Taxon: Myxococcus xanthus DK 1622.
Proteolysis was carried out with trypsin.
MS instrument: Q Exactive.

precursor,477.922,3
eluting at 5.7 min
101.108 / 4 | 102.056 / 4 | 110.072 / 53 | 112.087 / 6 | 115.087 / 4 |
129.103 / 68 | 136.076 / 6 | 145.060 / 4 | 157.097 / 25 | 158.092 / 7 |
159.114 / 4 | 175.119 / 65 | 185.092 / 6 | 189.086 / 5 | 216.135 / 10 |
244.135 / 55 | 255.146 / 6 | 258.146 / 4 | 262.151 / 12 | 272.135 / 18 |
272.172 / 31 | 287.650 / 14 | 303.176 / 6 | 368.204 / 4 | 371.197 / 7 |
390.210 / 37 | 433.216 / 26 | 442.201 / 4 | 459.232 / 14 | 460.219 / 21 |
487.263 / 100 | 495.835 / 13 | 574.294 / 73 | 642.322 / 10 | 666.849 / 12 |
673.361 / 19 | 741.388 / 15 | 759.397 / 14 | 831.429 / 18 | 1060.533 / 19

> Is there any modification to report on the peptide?
The answer is no.

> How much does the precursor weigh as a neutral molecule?
1430.744 Da, obtained as 3 × (m/z − 1.00728).

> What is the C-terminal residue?
R, arginine.

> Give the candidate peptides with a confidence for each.
VGSKTQGTVSPSGAR
Probability: 0.99

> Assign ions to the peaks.
487.263 = y5, 574.294 = y6, 129.103 = a2, 175.119 = y1, 244.135 = y5++, 390.210 = y4, 157.097 = b2, 673.361 = y7, 1060.533 = y11, 831.429 = y9, 741.388 = b8-H2O, 759.397 = b8, 287.650 = y6++, 666.849 = y14++, 216.135 = a3, 371.197 = b8-H2O++, 158.092 = y1-NH3, 112.087 = immonium R-NH3, 303.176 = y3, 185.092 = int(SP), 101.108 = immonium K, 145.060 = int(GS), 258.146 = int(GTV)

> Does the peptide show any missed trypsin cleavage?
The sequence shows 1: after K4.

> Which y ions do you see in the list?
y1, y3, y4, y5, y6, y7, y9, y11 and y14.